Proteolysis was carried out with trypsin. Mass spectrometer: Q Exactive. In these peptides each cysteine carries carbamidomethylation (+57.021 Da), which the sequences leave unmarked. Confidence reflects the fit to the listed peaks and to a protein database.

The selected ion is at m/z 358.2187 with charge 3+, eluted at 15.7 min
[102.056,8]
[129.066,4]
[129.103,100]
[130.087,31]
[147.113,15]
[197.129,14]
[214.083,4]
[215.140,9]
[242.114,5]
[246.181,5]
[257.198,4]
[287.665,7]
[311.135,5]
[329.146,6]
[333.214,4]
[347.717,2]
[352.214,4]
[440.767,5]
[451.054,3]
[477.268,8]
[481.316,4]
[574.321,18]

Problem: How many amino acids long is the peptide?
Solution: Residues: 10.

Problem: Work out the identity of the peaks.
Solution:
y(1) +K 147.11
y(2) +V 246.18
y(3) +S 333.21
y(5) +GS 477.27
y(6) +P 574.32
y(6)²⁺ 287.67
y(1)-H2O 129.10
y(1)-NH3 130.09
b(4)-H2O 481.32
a(1) 102.06
a(2) 215.14
parent-H2O³⁺ 352.21
int(PGS) 242.11
int(KK) 257.20
int(PGSS) 329.15

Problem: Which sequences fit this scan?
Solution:
  ELKKPGSSVK (prob. 0.99)

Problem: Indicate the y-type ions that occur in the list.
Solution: y1, y2, y3, y5 and y6.